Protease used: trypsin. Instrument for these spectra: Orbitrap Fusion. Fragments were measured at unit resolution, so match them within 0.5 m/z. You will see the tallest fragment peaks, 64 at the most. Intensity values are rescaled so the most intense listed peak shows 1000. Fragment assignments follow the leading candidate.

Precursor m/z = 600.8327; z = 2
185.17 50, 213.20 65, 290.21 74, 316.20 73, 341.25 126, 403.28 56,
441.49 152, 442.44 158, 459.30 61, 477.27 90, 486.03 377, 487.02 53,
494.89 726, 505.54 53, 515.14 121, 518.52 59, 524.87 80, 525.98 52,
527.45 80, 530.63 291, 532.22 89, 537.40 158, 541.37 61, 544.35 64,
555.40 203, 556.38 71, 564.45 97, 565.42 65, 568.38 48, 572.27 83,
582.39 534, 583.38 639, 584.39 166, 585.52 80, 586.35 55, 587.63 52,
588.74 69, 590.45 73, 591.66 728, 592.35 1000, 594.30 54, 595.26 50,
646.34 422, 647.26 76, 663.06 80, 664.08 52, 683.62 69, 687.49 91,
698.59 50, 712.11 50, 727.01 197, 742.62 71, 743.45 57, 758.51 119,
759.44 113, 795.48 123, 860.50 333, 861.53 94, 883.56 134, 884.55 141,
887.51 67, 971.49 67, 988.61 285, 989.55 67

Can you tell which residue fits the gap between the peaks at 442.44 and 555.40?
Gap 112.96: leucine or isoleucine (L/I), residue mass 113.08.

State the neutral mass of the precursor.
It is 1199.651 Da, since (m/z − 1.00728) × 2 gives that value.

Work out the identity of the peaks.
290.21 is y2 +DR | 403.28 is y3 +L | 532.22 is y4 +E | 646.34 is y5 +N | 759.44 is y6 +L | 860.50 is y7 +T | 988.61 is y8 +Q | 494.89 is y8 2+ | 544.35 is y9 2+ +V | 213.20 is b2 +LV | 341.25 is b3 +Q | 442.44 is b4 +T | 555.40 is b5 +L | 971.49 is y8-NH3 | 486.03 is y8-H2O 2+ | 537.40 is b5-H2O | 185.17 is a2 | 527.45 is a5 | 883.56 is a8 | 591.66 is prec-H2O 2+ | 556.38 is b5 iso1 | 647.26 is y5 iso1 | 861.53 is y7 iso1 | 989.55 is y8 iso1

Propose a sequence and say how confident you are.
LVQTLNELDR - firm

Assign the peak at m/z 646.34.
Peak at m/z 646.34, assigned y5: the last 5 residues (NELDR), charge 1+.

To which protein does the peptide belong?
Uterine serpin (D5SHI5), residues 123 to 132 (other genes whose proteins hold it: 2).